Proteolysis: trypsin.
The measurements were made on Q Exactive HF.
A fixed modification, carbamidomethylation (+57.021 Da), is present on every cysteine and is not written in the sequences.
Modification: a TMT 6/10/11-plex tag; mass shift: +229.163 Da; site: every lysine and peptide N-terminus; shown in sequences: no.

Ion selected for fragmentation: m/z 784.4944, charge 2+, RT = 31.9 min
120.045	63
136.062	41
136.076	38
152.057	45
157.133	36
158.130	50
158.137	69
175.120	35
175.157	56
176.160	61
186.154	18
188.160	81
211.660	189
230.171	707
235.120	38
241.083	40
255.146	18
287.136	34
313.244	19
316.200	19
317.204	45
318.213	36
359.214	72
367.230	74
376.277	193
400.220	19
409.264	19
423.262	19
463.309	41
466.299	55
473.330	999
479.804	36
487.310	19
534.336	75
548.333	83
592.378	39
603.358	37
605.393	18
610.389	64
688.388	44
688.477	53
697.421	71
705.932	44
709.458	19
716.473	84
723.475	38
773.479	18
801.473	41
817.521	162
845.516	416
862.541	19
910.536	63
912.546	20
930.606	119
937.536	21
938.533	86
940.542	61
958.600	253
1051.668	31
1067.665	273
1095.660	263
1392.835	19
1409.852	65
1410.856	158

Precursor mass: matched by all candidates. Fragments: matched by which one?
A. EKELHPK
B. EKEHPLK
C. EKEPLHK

EKELHPK, option A.

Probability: 0.99
Marked peaks: {"y1 +K": 376.28, "y2 +P": 473.33, "y3 +H": 610.39, "y4 +L": 723.48, "y6^2 +KE": 605.39, "b1 +E": 359.21, "b2 +K": 716.47, "b3 +E": 845.52, "b4 +L": 958.60, "b4^2": 479.80, "b5 +H": 1095.66, "b5^2": 548.33, "y3-H2O": 592.38, "a2": 688.48, "a3": 817.52, "a4": 930.61, "a5": 1067.67, "int HP": 235.12, "int KE": 487.31, "intact tag": 230.17}